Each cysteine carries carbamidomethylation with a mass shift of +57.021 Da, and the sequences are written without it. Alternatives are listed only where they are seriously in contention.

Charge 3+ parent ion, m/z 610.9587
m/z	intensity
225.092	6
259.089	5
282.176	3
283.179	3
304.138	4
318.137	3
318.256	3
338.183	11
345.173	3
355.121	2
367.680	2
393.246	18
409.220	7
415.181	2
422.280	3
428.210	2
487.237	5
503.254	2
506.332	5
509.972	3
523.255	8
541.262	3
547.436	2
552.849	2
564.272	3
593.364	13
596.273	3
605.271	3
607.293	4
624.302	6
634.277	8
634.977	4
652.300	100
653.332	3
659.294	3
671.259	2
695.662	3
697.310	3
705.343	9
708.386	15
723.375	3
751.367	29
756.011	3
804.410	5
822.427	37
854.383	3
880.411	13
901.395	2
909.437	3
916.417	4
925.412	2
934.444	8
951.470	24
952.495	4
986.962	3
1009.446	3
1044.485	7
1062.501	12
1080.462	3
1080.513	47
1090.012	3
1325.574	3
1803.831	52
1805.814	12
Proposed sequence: SHIANEVEENDSIFVK (confidence 0.99)
Modified residues: none; Molecular formula: C79H123N21O29; Calculated mass: 1829.8796 Da; Error: -13.8 ppm; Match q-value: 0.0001; Protein: Fanconi anemia group D2 protein (FANCD2, Q9BXW9); Location: 35-50; Taxon: Homo sapiens; Measured neutral mass: 1829.854 Da; Stretches of unproven order: S1-I3, F14-K16
Marked peaks: 259.089 (int(EE)), 318.137 (b6-NH3++), 338.183 (b3+), 367.680 (b7-NH3++), 393.246 (y3+), 409.220 (b4+), 428.210 (int(IANE)), 506.332 (y4+), 523.255 (b5+), 593.364 (y5+), 624.302 (a6+), 652.300 (b6+), 708.386 (y6+), 723.375 (a7+), 751.367 (b7+), 804.410 (y7-H2O+), 822.427 (y7+), 880.411 (b8+), 934.444 (y8-NH3+), 951.470 (y8+), 1009.446 (b9+), 1062.501 (y9-H2O+), 1080.513 (y9+), 1325.574 (b12+)

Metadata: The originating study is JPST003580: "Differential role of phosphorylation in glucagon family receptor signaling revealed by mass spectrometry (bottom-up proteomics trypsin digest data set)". Species: Homo sapiens. The sample: strain: FreeStyle 293-F; material: cells; treatment: vehicle (DMSO); time: 10 min. Protease used: trypsin.